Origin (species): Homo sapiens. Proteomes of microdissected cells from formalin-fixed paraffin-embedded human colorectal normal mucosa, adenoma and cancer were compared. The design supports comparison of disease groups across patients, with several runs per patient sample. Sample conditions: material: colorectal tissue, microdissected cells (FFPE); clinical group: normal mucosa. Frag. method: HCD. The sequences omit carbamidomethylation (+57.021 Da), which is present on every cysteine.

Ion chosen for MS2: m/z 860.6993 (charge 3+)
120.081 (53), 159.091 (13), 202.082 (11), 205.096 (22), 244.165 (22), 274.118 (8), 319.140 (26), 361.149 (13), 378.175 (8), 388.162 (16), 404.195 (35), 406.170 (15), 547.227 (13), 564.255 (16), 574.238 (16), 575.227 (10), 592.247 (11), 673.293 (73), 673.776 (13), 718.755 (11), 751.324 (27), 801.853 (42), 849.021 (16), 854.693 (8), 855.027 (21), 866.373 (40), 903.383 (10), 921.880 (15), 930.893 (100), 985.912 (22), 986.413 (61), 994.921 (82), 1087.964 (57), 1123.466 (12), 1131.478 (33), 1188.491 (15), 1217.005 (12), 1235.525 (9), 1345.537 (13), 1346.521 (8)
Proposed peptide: FGNSWQEETRPGCGATEPGDCPK
Assignment confidence: confident, 99%
Molecular formula: C107H158N32O39S2 | Calculated mass: 2579.0805 Da | Taxon: Homo sapiens | Residues whose order the peaks leave open: P11-A15, T16-E17, P18-D20, P22-K23
Fragment matches: {"930.893": "y17 2+", "994.921": "y18 2+", "673.293": "y6", "986.413": "y18-NH3 2+", "1087.964": "y19 2+", "120.081": "Imm-F", "801.853": "y15 2+", "866.373": "y16 2+", "404.195": "y3", "1131.478": "y20 2+", "751.324": "y14 2+", "319.140": "b3", "244.165": "y2", "985.912": "y18-H2O 2+", "205.096": "b2", "855.027": "precursor-NH3 3+", "574.238": "b5-H2O", "388.162": "b4-H2O", "564.255": "a5", "406.170": "b4", "1188.491": "y21 2+", "921.880": "y17-H2O 2+", "1345.537": "y13", "159.091": "Imm-W", "1217.005": "y22 2+", "592.247": "b5", "202.082": "internal NS", "575.227": "b5-NH3", "903.383": "y8", "1235.525": "b10", "854.693": "precursor-H2O 3+", "378.175": "a4", "274.118": "internal SW"}